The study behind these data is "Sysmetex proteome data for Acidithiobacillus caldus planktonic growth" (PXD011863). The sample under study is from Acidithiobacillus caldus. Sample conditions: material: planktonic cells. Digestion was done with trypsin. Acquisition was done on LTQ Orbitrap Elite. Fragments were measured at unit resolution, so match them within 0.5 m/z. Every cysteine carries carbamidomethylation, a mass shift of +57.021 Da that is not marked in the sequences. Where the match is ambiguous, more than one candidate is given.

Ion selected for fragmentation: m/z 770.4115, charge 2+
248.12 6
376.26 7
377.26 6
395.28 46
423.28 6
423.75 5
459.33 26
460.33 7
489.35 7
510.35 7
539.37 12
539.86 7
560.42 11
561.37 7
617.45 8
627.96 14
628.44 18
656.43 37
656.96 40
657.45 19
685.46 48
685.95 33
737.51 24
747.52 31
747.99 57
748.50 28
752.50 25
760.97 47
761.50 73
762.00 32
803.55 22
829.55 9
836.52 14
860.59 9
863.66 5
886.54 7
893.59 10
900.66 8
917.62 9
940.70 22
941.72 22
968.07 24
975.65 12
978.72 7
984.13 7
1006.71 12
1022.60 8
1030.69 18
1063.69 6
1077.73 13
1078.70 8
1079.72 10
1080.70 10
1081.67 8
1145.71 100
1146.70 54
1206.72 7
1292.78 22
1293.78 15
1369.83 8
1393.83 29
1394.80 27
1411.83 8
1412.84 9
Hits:
1. AVYEALRGGLDFTK: secure
PTMs: none | Monoisotopic mass: 1538.8093 Da | Cleavages seen: 12 of 13 | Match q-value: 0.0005 | Protein's organism: Acidithiobacillus caldus | Observed mass: 1538.808 Da
Assigned peaks:
| m/z | ion |
|---|---|
| 248.12 | y2 |
| 395.28 | y3 |
| 459.33 | b9++ |
| 510.35 | y4 |
| 539.37 | y10++ |
| 685.46 | y12++ |
| 737.51 | y7 |
| 761.50 | precursor-H2O++ |
| 803.55 | b7 |
| 860.59 | b8 |
| 893.59 | y8 |
| 900.66 | b9-NH3 |
| 917.62 | b9 |
| 1006.71 | y9 |
| 1030.69 | b10 |
| 1077.73 | y10 |
| 1078.70 | y10 13C |
| 1145.71 | b11 |
| 1146.70 | b11 13C |
| 1206.72 | y11 |
| 1292.78 | b12 |
| 1293.78 | b12 13C |
| 1369.83 | y12 |
| 1393.83 | b13 |
| 1394.80 | b13 13C |